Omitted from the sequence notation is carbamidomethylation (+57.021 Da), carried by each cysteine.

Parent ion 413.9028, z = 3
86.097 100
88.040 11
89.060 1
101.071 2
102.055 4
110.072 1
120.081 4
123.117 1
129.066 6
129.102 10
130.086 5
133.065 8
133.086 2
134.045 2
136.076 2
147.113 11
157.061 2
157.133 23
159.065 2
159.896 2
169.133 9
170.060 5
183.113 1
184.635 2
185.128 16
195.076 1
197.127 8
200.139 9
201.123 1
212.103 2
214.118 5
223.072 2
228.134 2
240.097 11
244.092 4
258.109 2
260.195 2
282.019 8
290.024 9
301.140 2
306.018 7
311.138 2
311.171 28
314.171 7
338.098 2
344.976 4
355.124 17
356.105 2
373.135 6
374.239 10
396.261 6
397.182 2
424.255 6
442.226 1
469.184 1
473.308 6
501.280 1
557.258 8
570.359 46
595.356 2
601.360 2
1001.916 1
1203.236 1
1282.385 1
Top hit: ALEQDLPVNIK
How sure: 99%
Formula: C55H94N14O18
Monoisotopic mass: 1238.6871 Da
Error: -0.4 ppm
Explained intensity: 78%
Bond coverage: 9 of 10
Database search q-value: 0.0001
Species: Homo sapiens
Precursor neutral mass: 1238.687 Da
Order not fixed by the main ion series: A1-L2
Assignments: Imm-L/I at 86.097, Imm-D at 88.040, Imm-Q at 101.071, Imm-E at 102.055, y1-18 at 129.102, y1-17 at 130.086, y1 at 147.113, a2 at 157.133, internal PV-28 at 169.133, b2 at 185.128, internal PV at 197.127, internal NI-28 at 200.139, internal VN at 214.118, internal NI at 228.134, internal EQ-18 at 240.097, internal QD at 244.092, internal EQ at 258.109, y2 at 260.195, internal PVN at 311.171, b3 at 314.171, internal EQD-18 at 355.124, internal EQD at 373.135, y3 at 374.239, internal LPVN at 424.255, b4 at 442.226, y4 at 473.308, b5 at 557.258, y5 at 570.359

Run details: The sample material stems from Homo sapiens. Sample conditions: material: cerebrospinal fluid. Proteins were proteolysed with trypsin. For these measurements the instrument was Q Exactive. Charge deconvolution was applied to those fragments whose charge was readable.